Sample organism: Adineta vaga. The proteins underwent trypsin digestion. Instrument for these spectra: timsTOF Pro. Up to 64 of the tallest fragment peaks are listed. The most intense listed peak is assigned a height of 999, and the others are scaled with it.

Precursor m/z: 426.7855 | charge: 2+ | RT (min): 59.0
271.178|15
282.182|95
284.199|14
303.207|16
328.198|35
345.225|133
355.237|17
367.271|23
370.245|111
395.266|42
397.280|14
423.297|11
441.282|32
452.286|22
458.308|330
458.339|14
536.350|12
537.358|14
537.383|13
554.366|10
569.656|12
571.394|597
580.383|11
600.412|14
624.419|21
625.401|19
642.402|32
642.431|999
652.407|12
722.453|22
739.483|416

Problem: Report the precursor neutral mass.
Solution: In daltons, 851.556, from (m/z − 1.00728) × 2.

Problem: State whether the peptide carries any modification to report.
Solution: No, none.

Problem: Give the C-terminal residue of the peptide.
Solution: R = arginine.

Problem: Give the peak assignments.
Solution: 271.178 [y2-NH3], 282.182 [b3], 284.199 [internal LLG], 328.198 [y3-NH3], 345.225 [y3], 355.237 [internal ALLG], 367.271 [a4], 370.245 [y7^2], 395.266 [b4], 397.280 [internal LLGL], 441.282 [y4-NH3], 452.286 [internal PALLG], 458.308 [y4], 554.366 [y5-NH3], 571.394 [y5], 625.401 [y6-NH3], 642.431 [y6], 722.453 [y7-NH3], 739.483 [y7]

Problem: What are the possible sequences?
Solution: {"LPALLGLR": "99%"}

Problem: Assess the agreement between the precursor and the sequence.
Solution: The mass error is -3.3 ppm, as the calculated m/z is 426.7869.

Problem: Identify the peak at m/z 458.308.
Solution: m/z 458.308 = y4; the last 4 residues (LGLR), charge 1+.

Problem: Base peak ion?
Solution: The identity of the m/z 642.431 peak is y6: the last 6 residues (ALLGLR), charge 1+.

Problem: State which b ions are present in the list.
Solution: b3 and b4.